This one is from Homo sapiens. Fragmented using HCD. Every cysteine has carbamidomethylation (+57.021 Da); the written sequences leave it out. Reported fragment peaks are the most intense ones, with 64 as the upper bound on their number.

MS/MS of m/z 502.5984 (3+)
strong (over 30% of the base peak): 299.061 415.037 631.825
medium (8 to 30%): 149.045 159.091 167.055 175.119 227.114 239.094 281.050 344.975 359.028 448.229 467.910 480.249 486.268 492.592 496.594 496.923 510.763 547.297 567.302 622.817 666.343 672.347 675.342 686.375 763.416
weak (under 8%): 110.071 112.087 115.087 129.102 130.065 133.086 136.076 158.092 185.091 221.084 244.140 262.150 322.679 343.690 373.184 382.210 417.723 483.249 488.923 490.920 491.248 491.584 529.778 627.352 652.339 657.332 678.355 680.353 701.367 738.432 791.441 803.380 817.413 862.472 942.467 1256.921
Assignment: SRELWMRVWSR
Match confidence: 0.99
Precursor error: +0.8 ppm
Matched intensity: 45%
Bonds covered: 9 of 10
From protein: Glutathione S-transferase kappa 1 (GSTK1, Q9Y2Q3)
Location: 118-128
Observed mass: 1504.773 Da
Order taken from the database: S1-R2
Assigned peaks:
imm R-NH3	112.087
y1-NH3	158.092
imm W	159.091
y1	175.119
b2-NH3	227.114
b2	244.140
y2	262.150
y5-NH3 2+	343.690
b3	373.184
y6 2+	417.723
y3	448.229
b7 2+	480.249
b4	486.268
prec-H2O 3+	496.594
prec-NH3 3+	496.923
y7 2+	510.763
b8 2+	529.778
y4	547.297
y8 2+	567.302
b9 2+	622.817
y9 2+	631.825
b10-H2O 2+	657.332
b10 2+	666.343
b5	672.347
y5-NH3	686.375
y10-NH3 2+	701.367
b6	803.380
y6-NH3	817.413
b7-NH3	942.467